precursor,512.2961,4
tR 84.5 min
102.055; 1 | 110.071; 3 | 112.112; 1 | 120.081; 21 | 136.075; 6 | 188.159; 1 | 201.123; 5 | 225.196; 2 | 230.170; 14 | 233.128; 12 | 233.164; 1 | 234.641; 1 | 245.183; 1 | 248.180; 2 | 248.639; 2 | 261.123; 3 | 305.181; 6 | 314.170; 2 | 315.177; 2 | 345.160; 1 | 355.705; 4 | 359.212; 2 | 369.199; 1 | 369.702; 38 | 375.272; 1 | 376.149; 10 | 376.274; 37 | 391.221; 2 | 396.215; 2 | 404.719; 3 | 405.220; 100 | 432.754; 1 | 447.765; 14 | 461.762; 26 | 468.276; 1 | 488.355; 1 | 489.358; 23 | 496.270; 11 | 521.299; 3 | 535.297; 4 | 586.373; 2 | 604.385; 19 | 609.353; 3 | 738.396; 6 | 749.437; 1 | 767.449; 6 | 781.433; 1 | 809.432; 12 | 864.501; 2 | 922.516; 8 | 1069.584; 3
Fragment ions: y1 +K[TMT6plex] at 376.27; y2 +L at 489.36; y2++ at 245.18; y3 +D at 604.39; y4 +Y at 767.45; y5 +P at 864.50; y5++ at 432.75; b1 +[TMT6plex]-E at 359.21; b2 +H at 496.27; b2++ at 248.64; b3 +L at 609.35; b3++ at 305.18; b4 +E at 738.40; b4++ at 369.70; b5 +A at 809.43; b5++ at 405.22; b6 +L at 922.52; b6++ at 461.76; b7 +F at 1069.58; b7++ at 535.30; y3-H2O at 586.37; y4-H2O at 749.44; b5-H2O++ at 396.22; a2 at 468.28; a5 at 781.43; int(PY-CO) at 233.13; int(PY) at 261.12; int(LEA) at 314.17; int(PYD) at 376.15; imm. E at 102.06; imm. H at 110.07; imm. F at 120.08; imm. Y at 136.08; intact tag at 230.17
Possible peptides: {"[TMT6plex]-EHLEALFLPYDLK[TMT6plex]": "99%"}
Modified residues: a TMT 6/10/11-plex tag on the N-terminus and a TMT 6/10/11-plex tag on K13 | Theoretical neutral mass: 2045.1603 Da | Explained intensity: 89% | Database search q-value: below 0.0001 | Protein: RNA cytidine acetyltransferase (Nat10, Q8K224) | Protein's organism: Mus musculus | Observed mass: 2045.155 Da | Order taken from the database: none

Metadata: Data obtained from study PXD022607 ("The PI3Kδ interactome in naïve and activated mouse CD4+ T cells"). Organism(s): Mus musculus. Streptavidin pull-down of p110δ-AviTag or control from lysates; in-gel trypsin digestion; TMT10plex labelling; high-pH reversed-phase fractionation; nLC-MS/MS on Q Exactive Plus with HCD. Sample conditions: material: CD4+ T cell blasts; extract: streptavidin affinity purification; mixed: p110δ-AviTag vs control pull-down, unstimulated vs TCR-stimulated. Digestion protease: trypsin. Instrument: Q Exactive Plus; fragmentation: HCD.